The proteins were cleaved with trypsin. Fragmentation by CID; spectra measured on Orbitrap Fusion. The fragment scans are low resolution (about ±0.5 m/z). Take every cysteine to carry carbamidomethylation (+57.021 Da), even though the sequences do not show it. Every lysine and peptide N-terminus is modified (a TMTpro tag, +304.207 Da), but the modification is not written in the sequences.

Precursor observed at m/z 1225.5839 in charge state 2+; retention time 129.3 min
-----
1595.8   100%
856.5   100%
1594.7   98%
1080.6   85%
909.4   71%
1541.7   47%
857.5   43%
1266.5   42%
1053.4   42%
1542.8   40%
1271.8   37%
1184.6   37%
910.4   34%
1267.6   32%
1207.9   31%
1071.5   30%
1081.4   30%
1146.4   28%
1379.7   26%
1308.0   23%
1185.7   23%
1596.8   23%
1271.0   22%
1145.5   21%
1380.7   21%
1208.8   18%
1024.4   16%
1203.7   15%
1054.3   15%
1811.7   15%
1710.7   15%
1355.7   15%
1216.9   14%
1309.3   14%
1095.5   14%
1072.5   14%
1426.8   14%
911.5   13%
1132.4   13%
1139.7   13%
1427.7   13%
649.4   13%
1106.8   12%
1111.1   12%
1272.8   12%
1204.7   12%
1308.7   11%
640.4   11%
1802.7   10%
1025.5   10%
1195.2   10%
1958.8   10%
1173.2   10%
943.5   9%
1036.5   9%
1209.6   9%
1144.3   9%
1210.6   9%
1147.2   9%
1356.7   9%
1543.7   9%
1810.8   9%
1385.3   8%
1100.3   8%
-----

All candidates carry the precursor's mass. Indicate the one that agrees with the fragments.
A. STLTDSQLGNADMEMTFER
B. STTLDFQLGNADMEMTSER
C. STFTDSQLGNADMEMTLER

Which one? C, STFTDSQLGNADMEMTLER. b and y ions that find a matching peak: 4 for A, 3 for B and 17 for C.

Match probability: 99%
Identified fragments: b3 (640.4) | y5 (649.4) | b5 (856.5) | b5 iso1 (857.5) | y7 (909.4) | y7 iso1 (910.4) | b6 (943.5) | y8 (1024.4) | y8 iso1 (1025.5) | b7 (1071.5) | b7 iso1 (1072.5) | y9 (1095.5) | b8 (1184.6) | b8 iso1 (1185.7) | y10 (1209.6) | prec-H2O++ (1216.9) | y11 (1266.5) | y11 iso1 (1267.6) | b10 (1355.7) | b10 iso1 (1356.7) | y12 (1379.7) | y12 iso1 (1380.7) | b11 (1426.8) | b11 iso1 (1427.7) | b12 (1541.7) | b12 iso1 (1542.8) | y14 (1594.7) | y14 iso1 (1595.8) | y16 (1810.8)